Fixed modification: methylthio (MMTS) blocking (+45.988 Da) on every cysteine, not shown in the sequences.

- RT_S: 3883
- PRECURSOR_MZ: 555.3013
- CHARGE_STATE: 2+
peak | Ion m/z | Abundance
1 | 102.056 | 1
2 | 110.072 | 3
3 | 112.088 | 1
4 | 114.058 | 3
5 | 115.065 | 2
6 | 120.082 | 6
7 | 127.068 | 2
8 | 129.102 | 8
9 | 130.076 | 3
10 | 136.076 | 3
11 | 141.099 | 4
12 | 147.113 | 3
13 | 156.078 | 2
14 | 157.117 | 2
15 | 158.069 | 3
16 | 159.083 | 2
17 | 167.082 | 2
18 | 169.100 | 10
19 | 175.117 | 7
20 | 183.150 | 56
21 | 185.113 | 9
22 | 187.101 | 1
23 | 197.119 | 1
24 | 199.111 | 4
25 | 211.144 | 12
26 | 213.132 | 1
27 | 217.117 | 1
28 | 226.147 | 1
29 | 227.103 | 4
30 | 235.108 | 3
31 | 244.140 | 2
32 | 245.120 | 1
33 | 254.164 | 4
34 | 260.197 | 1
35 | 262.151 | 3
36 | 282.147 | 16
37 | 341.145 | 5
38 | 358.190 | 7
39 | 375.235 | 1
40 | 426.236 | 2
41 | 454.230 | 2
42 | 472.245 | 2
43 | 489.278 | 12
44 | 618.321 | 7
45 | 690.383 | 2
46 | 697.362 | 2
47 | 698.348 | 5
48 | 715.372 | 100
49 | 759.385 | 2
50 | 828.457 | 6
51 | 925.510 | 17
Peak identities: {"102.056": "Imm-E", "112.088": "Imm-R-NH3", "167.082": "b2-H2O", "175.117": "y1", "183.150": "internal-PI-CO", "211.144": "internal-PI", "227.103": "internal-PE", "244.140": "y2-H2O", "262.151": "y2", "282.147": "b3", "341.145": "internal-PEN", "358.190": "y6 2+", "375.235": "y3", "454.230": "internal-IPEN", "489.278": "y4", "618.321": "y5", "697.362": "y6-H2O", "698.348": "y6-NH3", "715.372": "y6", "828.457": "y7", "925.510": "y8"}
Call: [+42.0106]-AAPIPENLSR
Reliability: firm, 99%
Mods: acetylation on the N-terminus
Calculated monoisotopic mass: 1108.5877 Da
Error: +0.3 ppm
Explained intensity: 75%
Backbone bonds with an ion: 8 of 9
Observed mass: 1108.588 Da

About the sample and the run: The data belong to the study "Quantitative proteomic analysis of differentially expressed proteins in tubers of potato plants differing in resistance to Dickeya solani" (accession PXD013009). Origin (species): Solanum tuberosum. Experimental condition: material: tuber tissue. Cleavage enzyme: trypsin. The mass spectrometer used for acquisition was Q Exactive.